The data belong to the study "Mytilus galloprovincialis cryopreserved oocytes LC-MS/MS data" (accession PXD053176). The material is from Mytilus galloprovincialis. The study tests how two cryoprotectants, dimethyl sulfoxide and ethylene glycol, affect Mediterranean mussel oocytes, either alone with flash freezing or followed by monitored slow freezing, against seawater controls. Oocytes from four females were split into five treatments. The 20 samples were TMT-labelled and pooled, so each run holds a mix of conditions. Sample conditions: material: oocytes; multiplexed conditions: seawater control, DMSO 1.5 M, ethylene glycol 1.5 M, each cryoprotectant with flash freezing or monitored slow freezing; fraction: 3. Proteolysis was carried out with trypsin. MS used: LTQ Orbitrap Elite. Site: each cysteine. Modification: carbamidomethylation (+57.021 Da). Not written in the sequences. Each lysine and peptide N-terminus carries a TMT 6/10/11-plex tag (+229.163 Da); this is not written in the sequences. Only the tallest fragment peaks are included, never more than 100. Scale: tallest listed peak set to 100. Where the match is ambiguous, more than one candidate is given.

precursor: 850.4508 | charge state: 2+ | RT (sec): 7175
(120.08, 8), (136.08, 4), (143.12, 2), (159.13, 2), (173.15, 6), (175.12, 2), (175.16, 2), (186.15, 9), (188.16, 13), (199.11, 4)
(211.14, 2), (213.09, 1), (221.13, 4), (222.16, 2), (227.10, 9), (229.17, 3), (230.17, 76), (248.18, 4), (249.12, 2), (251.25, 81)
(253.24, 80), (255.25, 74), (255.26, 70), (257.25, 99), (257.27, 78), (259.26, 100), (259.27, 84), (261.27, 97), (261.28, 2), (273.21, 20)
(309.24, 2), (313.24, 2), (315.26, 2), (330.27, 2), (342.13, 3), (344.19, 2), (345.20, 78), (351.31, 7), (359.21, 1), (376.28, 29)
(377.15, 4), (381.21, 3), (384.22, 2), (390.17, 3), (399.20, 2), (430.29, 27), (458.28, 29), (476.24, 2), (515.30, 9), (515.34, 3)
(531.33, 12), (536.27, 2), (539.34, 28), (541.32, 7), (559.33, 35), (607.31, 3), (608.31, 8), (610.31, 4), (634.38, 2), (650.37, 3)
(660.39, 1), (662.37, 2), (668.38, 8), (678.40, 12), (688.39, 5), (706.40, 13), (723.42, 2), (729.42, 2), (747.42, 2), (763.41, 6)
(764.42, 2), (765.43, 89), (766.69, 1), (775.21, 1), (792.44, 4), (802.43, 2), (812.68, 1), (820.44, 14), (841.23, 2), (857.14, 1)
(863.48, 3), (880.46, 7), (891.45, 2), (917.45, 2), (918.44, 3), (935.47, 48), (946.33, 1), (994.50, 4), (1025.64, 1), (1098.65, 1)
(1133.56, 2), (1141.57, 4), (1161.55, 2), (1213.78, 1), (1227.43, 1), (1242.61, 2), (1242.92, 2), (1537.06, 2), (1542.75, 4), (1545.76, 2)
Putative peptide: DLTFNDPEYK
Estimated probability: 99%
Mods: only the fixed ones | Elemental formula: C72[13C]8H120N14[15N]2O24 | Explained intensity: 37% | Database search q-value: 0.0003
Peak labels: 376.28 = y1, 539.34 = y2, 668.38 = y3, 765.43 = y4, 880.46 = y5, 994.50 = y6, 1141.57 = y7, 1242.61 = y8, 345.20 = b1, 458.28 = b2, 559.33 = b3, 706.40 = b4, 820.44 = b5, 935.47 = b6, 1161.55 = b8, 650.37 = y3-18, 747.42 = y4-18, 541.32 = b3-18, 688.39 = b4-18, 802.43 = b5-18, 917.45 = b6-18, 918.44 = b6-17, 430.29 = a2, 531.33 = a3, 678.40 = a4, 792.44 = a5, 1133.56 = a8, 342.13 = int DPE, 377.15 = int FND, 390.17 = int PEY, 120.08 = Imm-F, 136.08 = Imm-Y, 230.17 = tag ion